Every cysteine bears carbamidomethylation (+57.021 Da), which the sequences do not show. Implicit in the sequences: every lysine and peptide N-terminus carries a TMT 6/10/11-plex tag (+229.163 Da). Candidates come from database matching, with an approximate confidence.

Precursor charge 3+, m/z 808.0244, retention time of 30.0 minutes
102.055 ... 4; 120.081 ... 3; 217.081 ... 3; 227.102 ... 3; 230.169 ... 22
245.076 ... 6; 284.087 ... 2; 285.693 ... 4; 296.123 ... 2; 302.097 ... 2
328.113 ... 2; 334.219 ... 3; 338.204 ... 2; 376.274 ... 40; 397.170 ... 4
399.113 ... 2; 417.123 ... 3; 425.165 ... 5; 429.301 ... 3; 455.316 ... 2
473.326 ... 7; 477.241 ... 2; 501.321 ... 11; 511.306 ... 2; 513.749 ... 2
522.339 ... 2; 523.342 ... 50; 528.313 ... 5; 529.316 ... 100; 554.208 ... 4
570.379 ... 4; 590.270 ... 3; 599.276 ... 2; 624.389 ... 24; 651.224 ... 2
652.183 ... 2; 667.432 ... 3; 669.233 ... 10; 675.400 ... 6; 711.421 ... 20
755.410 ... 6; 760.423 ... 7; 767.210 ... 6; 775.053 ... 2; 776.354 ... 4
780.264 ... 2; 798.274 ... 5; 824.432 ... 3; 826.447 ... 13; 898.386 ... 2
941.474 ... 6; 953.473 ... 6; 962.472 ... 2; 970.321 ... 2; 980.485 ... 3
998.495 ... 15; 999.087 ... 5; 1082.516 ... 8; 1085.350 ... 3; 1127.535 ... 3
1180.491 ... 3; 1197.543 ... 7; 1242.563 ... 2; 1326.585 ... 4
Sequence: none found

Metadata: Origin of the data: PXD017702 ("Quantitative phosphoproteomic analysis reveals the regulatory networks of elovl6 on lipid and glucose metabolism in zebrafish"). The sample was obtained from Danio rerio. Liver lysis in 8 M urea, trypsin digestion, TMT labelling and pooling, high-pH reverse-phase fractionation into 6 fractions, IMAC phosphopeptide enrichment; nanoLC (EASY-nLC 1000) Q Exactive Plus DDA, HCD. Conditions of this sample: material: liver; extract: IMAC phosphopeptide enrichment; tmt mix: wild type and elovl6 knockout livers. Digestion of the proteins employed trypsin. The measurements used Q Exactive Plus as the mass spectrometer and HCD for fragmentation.